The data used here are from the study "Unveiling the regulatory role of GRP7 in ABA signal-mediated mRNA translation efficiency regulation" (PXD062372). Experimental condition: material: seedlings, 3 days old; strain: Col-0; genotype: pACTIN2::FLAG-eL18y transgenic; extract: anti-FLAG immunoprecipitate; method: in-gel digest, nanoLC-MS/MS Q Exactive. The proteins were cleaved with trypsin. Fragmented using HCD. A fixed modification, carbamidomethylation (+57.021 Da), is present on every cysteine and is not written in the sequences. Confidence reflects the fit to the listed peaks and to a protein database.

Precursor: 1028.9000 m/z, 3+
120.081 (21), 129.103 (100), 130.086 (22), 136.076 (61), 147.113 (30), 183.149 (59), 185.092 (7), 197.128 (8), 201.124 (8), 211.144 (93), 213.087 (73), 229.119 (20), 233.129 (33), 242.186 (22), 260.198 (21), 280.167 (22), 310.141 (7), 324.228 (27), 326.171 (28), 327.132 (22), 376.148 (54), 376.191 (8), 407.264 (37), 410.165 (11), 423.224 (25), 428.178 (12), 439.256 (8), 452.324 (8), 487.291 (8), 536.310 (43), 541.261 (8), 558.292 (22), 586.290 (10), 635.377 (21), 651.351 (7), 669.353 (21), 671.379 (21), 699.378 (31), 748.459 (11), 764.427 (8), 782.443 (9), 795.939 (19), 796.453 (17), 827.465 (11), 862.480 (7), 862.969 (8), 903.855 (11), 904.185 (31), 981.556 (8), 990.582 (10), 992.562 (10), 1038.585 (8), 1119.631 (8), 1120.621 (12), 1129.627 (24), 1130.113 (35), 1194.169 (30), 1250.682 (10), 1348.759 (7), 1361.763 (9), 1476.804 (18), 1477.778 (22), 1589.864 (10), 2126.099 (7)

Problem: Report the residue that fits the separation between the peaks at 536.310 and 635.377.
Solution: Observed difference: 99.067. Matching residue: valine (V). Residue mass: 99.068.

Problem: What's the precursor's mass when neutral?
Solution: A neutral mass of 3083.678 Da follows from (m/z − 1.00728) × 3.

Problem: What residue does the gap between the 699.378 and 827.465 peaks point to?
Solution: The gap equals 128.087 and corresponds to lysine (K), which has a residue mass of 128.095.

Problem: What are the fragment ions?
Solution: [(120.08, "immonium F"), (129.10, "y(1)-H2O"), (130.09, "y(1)-NH3"), (136.08, "immonium Y"), (147.11, "y(1)"), (183.15, "int. PL-CO"), (185.09, "int. PD-CO"), (201.12, "int. LD-CO"), (211.14, "int. PL"), (213.09, "int. PD"), (229.12, "int. LD"), (233.13, "a(2)"), (242.19, "y(2)-H2O"), (260.20, "y(2)"), (310.14, "int. PDP"), (324.23, "int. PLI"), (326.17, "int. DPL"), (327.13, "int. PND"), (376.15, "b(3)"), (407.26, "y(3)"), (423.22, "int. PDPL"), (428.18, "int. PNDT"), (439.26, "int. DPLI"), (452.32, "int. PLIK"), (487.29, "y(8)-NH3++"), (536.31, "y(4)"), (541.26, "int. PNDTI"), (558.29, "a(5)"), (586.29, "b(5)"), (635.38, "y(5)"), (669.35, "int. PNDTIK"), (671.38, "a(6)"), (699.38, "b(6)"), (748.46, "y(6)"), (795.94, "b(14)-H2O++"), (796.45, "b(14)-NH3++"), (827.47, "b(7)"), (862.48, "b(15)++"), (903.86, "y(23)+++"), (904.19, "y(23)+++ 13C"), (990.58, "y(8)"), (1119.63, "y(9)"), (1120.62, "y(19)-H2O++"), (1129.63, "y(19)++"), (1361.76, "y(11)"), (1476.80, "y(12)"), (1477.78, "b(13)-H2O"), (1589.86, "y(13)")]

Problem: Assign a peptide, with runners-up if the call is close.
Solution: YPDPLIKPNDTIKLDLEENKIVEFIK, 99%